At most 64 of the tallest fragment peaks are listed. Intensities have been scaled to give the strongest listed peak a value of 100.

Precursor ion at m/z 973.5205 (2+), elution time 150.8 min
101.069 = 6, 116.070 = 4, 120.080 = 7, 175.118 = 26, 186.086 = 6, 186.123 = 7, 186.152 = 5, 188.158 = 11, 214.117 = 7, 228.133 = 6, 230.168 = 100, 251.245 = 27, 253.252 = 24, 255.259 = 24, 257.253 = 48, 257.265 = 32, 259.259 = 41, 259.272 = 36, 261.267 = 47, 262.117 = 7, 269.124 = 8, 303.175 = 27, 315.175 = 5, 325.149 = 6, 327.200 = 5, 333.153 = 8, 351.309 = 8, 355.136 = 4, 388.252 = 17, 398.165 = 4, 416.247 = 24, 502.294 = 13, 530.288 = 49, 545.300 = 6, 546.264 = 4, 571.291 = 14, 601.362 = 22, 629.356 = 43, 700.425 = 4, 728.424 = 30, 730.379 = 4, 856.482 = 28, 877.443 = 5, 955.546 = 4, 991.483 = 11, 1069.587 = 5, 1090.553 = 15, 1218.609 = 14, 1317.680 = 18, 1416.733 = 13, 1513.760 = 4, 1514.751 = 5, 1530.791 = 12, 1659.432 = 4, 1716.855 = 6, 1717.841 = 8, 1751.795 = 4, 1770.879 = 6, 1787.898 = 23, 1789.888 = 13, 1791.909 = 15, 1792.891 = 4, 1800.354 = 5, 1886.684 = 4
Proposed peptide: [TMT6plex]-WNVVQVNFGQIEQR
Assignment confidence: low, 50%
Alternatives: [TMT6plex]-WNVVQVNFGQLEQR [low, 50%]
Observed mass: 1945.026 Da
Matched peaks, assuming the first:
ion	m/z
y1	175.118
y2	303.175
y4	545.300
y6	730.379
y7	877.443
y8	991.483
y9	1090.553
y10	1218.609
y11	1317.680
y13	1530.791
b1	416.247
b2	530.288
b3	629.356
b4	728.424
b5	856.482
b6	955.546
b7	1069.587
y13-NH3	1513.760
a1	388.252
a2	502.294
a3	601.362
a4	700.425
int(VVQ)	327.200
int(FGQ)	333.153
imm(Q)	101.069
imm(F)	120.080
tag ion	230.168
y13-NH3 13C	1514.751

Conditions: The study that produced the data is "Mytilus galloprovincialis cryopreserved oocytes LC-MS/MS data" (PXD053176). The sample was taken from Mytilus galloprovincialis. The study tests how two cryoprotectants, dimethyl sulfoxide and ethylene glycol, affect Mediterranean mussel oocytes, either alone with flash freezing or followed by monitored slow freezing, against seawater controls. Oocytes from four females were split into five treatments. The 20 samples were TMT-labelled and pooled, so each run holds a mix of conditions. Peptides were generated by digestion with trypsin. Recorded on LTQ Orbitrap Elite.